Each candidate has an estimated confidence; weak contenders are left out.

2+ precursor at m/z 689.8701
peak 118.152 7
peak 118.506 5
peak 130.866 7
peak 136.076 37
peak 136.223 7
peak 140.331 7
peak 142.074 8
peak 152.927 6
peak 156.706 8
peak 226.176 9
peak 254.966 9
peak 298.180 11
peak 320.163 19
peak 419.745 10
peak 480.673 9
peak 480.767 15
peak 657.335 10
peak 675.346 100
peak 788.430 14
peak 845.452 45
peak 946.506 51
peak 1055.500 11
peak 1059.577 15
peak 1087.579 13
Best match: VGYLTGLPTTNSR
Conf.: fairly confident
Mods: none
Precursor error: +0.3 ppm
From protein: Ankyrin repeat and SAM domain-containing protein 1A (ANKS1A, Q92625)
Protein positions: 566-578
Residues the ladder does not order: V1-Y3, P8-R13
Matched peaks:
peak 118.152 7 (none)
peak 118.506 5 (none)
peak 130.866 7 (none)
peak 136.076 37 (imm Y)
peak 136.223 7 (none)
peak 140.331 7 (none)
peak 142.074 8 (none)
peak 152.927 6 (none)
peak 156.706 8 (none)
peak 226.176 9 (none)
peak 254.966 9 (none)
peak 298.180 11 (none)
peak 320.163 19 (b3)
peak 419.745 10 (none)
peak 480.673 9 (none)
peak 480.767 15 (none)
peak 657.335 10 (y6-H2O)
peak 675.346 100 (y6)
peak 788.430 14 (y7)
peak 845.452 45 (y8)
peak 946.506 51 (y9)
peak 1055.500 11 (none)
peak 1059.577 15 (y10)
peak 1087.579 13 (none)

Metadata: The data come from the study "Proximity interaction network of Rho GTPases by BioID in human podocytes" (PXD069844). Organism(s): Homo sapiens. Experimental condition: material: immortalized podocytes, streptavidin pulldown; treatment: BioID bait Rac1; genotype: nucleotide-free mutant. The protease used was trypsin. Measurements were performed with Orbitrap Fusion as the instrument.